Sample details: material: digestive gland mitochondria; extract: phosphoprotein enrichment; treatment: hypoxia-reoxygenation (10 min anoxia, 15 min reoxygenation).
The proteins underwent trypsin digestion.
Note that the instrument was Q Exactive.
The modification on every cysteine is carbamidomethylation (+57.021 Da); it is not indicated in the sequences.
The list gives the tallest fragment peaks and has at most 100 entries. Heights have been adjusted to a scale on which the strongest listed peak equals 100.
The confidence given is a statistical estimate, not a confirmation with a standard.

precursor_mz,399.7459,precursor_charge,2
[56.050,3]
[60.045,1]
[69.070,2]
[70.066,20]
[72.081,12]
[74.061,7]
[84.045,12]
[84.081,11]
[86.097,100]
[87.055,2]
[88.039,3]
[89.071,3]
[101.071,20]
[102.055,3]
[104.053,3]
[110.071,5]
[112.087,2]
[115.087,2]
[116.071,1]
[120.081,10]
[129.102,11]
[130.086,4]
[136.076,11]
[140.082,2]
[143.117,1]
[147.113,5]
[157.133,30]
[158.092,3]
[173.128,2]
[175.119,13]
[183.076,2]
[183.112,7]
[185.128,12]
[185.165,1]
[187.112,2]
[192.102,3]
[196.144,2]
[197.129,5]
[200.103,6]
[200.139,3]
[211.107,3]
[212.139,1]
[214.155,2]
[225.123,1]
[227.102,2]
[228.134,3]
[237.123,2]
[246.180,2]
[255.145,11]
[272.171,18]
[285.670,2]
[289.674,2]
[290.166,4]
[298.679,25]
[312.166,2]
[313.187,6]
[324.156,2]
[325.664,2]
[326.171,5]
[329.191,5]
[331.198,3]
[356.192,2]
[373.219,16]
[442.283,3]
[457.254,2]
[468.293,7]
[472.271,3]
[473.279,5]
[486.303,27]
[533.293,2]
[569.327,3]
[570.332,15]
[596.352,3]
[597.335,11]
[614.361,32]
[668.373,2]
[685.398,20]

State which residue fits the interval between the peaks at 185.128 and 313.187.
The distance between the peaks is 128.059, which fits the residue mass of glutamine (Q), 128.059.

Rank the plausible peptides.
LAQLTPR, confident, 99%

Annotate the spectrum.
86.097 -> L/I immonium; 614.361 -> y(5); 157.133 -> a(2); 486.303 -> y(4); 298.679 -> y(5)-H2O 2+; 101.071 -> Q immonium; 70.066 -> P immonium; 685.398 -> y(6); 272.171 -> y(2); 373.219 -> y(3); 175.119 -> y(1); 185.128 -> b(2); 84.045 -> Q-NH3 immonium; 597.335 -> y(5)-NH3; 255.145 -> y(2)-NH3; 74.061 -> T immonium; 468.293 -> y(4)-H2O; 200.103 -> internal-AQ; 313.187 -> b(3); 596.352 -> y(5)-H2O; 158.092 -> y(1)-NH3; 112.087 -> R-NH3 immonium; 356.192 -> y(3)-NH3; 668.373 -> y(6)-NH3

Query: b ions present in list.
b2 and b3.

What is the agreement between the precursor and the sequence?
Calculated m/z 399.7452 implies an error of +1.6 ppm.

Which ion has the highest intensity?
The peak at m/z 86.097 is the ion L/I immonium, which here means the immonium ion of leucine or isoleucine.